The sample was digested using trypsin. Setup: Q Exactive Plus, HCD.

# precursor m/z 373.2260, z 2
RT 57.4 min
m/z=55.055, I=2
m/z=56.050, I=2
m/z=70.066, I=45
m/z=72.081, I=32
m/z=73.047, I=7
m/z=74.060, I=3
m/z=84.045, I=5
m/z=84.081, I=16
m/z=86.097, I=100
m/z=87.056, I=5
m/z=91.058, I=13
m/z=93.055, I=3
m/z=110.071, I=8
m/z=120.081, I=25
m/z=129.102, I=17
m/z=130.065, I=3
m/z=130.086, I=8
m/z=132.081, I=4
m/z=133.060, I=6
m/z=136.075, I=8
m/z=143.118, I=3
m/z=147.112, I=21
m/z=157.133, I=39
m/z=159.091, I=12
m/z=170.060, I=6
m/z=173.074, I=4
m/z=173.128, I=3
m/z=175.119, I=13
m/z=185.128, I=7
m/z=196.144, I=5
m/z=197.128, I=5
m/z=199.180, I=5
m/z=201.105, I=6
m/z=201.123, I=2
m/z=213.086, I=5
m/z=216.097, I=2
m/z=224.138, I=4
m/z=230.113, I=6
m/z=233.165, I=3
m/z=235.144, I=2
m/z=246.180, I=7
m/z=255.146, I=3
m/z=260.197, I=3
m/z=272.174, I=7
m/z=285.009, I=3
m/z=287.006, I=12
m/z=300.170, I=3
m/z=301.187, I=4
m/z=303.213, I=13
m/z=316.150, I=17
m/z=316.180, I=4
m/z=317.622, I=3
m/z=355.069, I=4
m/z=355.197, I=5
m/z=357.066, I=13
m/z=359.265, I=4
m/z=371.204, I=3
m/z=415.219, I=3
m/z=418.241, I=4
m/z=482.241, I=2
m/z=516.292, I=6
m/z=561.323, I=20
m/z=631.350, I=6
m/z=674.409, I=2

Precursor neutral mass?
It comes to 744.437 Da, via (m/z − 1.00728) × 2.

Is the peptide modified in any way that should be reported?
Modifications to report: none.

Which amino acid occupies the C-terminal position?
K (lysine).

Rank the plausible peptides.
ALSDLVK [confident, 98%]

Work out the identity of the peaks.
72.081 (V immonium), 84.081 (K-NH3 immonium), 86.097 (L/I immonium), 129.102 (y1-H2O), 130.086 (y1-NH3), 147.112 (y1), 157.133 (a2), 185.128 (b2), 246.180 (y2), 316.150 (int. LSD), 359.265 (y3), 415.219 (int. SDLV), 561.323 (y5), 674.409 (y6)

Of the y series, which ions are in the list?
y1, y2, y3, y5 and y6.

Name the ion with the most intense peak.
It is L/I immonium at m/z 86.097: the immonium ion of leucine or isoleucine.